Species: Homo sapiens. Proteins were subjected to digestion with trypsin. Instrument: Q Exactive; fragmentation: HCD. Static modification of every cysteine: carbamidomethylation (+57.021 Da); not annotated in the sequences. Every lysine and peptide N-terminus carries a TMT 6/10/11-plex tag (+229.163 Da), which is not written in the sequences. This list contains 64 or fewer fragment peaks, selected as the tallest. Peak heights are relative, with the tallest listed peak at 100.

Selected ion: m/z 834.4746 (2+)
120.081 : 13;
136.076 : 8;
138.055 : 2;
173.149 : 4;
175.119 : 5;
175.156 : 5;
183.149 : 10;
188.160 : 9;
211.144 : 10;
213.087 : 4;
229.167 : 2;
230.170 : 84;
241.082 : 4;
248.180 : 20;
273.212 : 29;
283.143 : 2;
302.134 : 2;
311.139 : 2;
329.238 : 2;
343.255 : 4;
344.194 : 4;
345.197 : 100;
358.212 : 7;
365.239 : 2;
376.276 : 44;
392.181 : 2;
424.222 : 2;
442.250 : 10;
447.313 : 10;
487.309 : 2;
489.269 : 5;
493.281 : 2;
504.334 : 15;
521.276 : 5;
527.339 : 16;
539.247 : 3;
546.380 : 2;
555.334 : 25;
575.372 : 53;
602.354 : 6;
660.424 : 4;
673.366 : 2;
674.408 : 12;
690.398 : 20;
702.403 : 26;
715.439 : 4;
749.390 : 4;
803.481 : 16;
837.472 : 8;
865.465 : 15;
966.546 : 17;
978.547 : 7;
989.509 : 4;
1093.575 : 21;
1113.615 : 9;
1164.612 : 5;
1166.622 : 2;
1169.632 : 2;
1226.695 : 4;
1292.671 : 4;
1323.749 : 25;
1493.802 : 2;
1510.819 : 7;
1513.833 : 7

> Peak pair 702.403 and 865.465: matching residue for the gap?
The gap comes to 163.062. The residue that fits is tyrosine (Y), residue mass 163.063.

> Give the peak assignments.
mz,ion
376.276,y1
504.334,y2
575.372,y3
690.398,y4
803.481,y5
966.546,y6
1113.615,y7
1226.695,y8
1323.749,y9
345.197,b1
442.250,b2
555.334,b3
702.403,b4
865.465,b5
978.547,b6
1093.575,b7
1164.612,b8
1292.671,b9
487.309,y2-17
673.366,y4-17
527.339,a3
674.408,a4
837.472,a5
183.149,internal PL-28
211.144,internal PL
283.143,internal FY-28
311.139,internal FY
358.212,internal PLF
392.181,internal YLD
424.222,internal LFY
521.276,internal PLFY
539.247,internal FYLD
749.390,internal PLFYLD
120.081,F immonium
136.076,Y immonium
230.170,cleaved tag

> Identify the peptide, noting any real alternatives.
DPLFYLDAQK
Posterior probability: 0.99
Not ruled out: -

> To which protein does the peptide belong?
Long-chain fatty acid transport protein 4 (SLC27A4, Q6P1M0), residues 613 to 622.